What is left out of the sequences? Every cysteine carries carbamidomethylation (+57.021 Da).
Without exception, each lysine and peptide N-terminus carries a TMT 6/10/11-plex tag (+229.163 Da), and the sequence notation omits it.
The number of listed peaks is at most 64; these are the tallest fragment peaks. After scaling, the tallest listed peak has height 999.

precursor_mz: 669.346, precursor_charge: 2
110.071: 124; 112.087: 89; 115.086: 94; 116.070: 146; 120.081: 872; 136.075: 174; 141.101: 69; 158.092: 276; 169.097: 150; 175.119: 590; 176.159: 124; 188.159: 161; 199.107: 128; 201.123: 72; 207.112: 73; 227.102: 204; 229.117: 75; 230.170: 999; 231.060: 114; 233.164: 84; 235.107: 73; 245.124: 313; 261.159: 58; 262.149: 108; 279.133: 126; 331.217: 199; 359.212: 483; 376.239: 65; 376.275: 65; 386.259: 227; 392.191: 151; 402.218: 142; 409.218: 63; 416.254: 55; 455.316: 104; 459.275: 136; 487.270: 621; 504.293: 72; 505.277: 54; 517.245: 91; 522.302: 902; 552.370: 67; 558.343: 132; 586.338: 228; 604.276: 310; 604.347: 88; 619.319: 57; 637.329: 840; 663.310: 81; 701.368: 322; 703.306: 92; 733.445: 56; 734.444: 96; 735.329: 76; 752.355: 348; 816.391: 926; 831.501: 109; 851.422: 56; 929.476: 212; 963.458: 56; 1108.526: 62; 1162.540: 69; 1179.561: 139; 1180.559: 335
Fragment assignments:
y1	175.119
y2	262.149
y4	522.302
b2	402.218
b3	517.245
b5	703.306
b6	816.391
b7	963.458
y1-NH3	158.092
y2-NH3	245.124
y4-H2O	504.293
y4-NH3	505.277
R-NH3 immonium	112.087
F immonium	120.081
tag ion	230.170
Putative IDs:
#1 GDDEGIFISR (prob. 0.99)
Mods: only the fixed ones | Monoisotopic mass: 1336.6826 Da | Matched intensity: 41% | Cleavages seen: 7 of 9 | Protein's organism: Homo sapiens

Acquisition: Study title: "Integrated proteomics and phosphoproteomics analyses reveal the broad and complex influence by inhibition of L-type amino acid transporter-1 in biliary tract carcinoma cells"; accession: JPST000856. The sample originates from Homo sapiens. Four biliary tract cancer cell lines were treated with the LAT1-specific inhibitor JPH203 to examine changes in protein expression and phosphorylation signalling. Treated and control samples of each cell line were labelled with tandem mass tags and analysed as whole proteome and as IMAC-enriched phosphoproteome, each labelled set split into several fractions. The sample: strain: KKU-100; material: biliary tract cancer cells; extract: whole proteome. Protein digestion was performed with trypsin. Spectra were acquired on Q Exactive.